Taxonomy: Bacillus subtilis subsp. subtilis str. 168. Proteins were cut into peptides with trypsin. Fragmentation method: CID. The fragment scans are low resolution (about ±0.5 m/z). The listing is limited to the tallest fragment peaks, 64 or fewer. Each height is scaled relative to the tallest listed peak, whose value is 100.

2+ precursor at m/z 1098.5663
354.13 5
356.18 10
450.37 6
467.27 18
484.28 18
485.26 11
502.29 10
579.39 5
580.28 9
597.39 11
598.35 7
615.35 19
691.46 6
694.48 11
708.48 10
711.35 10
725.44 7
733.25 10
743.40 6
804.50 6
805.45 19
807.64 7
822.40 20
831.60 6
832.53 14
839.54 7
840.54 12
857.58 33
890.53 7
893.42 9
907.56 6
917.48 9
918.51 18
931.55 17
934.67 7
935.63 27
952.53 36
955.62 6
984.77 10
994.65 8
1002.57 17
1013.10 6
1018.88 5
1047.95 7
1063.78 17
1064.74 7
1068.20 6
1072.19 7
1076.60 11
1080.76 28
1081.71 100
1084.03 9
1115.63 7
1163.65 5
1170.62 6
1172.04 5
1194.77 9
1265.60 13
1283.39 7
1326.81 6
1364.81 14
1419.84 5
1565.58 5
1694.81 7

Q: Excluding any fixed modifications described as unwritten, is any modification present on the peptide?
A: Yes, the peptide bears carbamylation on the N-terminus.

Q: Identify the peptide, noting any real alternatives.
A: (carb)-QLGDYLVVAISTDEFNLQK (90%)

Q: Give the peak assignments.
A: y9 at 1081.71; y4-H2O at 484.28; b9 at 1002.57; b8 at 931.55; y12 at 1364.81; b7 at 832.53; y11 at 1265.60; b6 at 733.25; y4 at 502.29; y10 at 1194.77; y7 at 893.42; y8 at 994.65; b10 at 1115.63; b15 at 1694.81; y18++ at 1013.10; a7 at 804.50

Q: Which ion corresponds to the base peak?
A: Peak at m/z 1081.71, assigned y9: the last 9 residues (STDEFNLQK), charge 1+.

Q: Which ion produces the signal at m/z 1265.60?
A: The peak at m/z 1265.60 is the ion y11, which here means the last 11 residues (AISTDEFNLQK), charge 1+.